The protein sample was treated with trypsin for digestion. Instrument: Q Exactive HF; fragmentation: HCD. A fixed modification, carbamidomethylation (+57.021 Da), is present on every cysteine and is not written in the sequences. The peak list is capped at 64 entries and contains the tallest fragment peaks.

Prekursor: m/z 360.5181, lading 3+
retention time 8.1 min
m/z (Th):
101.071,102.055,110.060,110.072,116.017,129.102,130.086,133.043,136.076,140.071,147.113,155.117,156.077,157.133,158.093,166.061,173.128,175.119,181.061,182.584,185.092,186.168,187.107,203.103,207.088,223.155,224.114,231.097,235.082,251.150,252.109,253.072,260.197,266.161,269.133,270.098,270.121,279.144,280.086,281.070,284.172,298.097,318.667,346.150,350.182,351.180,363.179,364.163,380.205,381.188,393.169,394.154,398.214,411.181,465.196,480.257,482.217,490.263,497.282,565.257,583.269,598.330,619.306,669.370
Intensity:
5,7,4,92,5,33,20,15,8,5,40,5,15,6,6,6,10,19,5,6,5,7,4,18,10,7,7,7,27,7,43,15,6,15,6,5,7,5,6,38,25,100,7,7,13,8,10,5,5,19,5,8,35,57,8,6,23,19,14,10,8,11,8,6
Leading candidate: CHIATVNHK
Estimated confidence: 99%
Molecular formula: C45H74N16O13S | Calculated mass: 1078.5342 Da | Backbone bonds with an ion: 7 of 8 | Residues whose order the peaks leave open: C1-H2
Labelled peaks:
H immonium	110.072
y1-H2O	129.102
y1-NH3	130.086
a1	133.043
y1	147.113
int. HI-CO	223.155
int. NH-CO	224.114
int. HI	251.150
int. NH	252.109
y2-H2O	266.161
a2	270.098
b2-H2O	280.086
y2	284.172
b2	298.097
int. VNH	351.180
y3-H2O	380.205
y3-NH3	381.188
b3-H2O	393.169
y3	398.214
b3	411.181
y4-NH3	480.257
b4	482.217
y4	497.282
b5-H2O	565.257
b5	583.269
y5	598.330
y6	669.370